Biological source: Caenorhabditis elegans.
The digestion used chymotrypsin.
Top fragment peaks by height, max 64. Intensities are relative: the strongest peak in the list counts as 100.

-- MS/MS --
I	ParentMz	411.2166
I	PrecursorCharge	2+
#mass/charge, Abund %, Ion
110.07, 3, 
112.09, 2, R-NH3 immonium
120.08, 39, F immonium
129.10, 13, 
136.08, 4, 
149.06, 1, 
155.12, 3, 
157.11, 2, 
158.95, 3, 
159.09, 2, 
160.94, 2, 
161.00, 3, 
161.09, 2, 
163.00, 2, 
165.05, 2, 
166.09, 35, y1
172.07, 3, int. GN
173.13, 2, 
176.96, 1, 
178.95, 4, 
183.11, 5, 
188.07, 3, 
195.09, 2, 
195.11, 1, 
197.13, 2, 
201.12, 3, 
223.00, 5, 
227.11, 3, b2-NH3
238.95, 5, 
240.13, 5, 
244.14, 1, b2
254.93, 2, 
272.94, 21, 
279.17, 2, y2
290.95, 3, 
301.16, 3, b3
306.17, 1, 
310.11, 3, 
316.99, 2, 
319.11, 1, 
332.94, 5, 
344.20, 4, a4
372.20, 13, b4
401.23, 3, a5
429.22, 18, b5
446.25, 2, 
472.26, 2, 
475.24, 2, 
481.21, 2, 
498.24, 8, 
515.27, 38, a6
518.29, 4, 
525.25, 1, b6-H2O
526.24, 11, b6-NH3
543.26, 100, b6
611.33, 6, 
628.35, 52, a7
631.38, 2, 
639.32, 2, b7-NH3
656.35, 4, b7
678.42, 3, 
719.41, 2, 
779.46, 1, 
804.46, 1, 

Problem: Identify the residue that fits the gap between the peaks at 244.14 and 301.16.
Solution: Here the gap is 57.02, a match for glycine (G) with its residue mass of 57.02.

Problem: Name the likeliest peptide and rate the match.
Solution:
* RSGAGNIF 0.99

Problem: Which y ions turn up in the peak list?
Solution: y1 and y2.

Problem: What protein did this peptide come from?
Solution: Polyadenylate-binding protein (Q17350), residues 116 to 123 (shared; other genes: 1).

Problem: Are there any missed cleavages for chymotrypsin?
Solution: None.

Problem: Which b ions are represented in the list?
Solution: b2, b3, b4, b5, b6 and b7.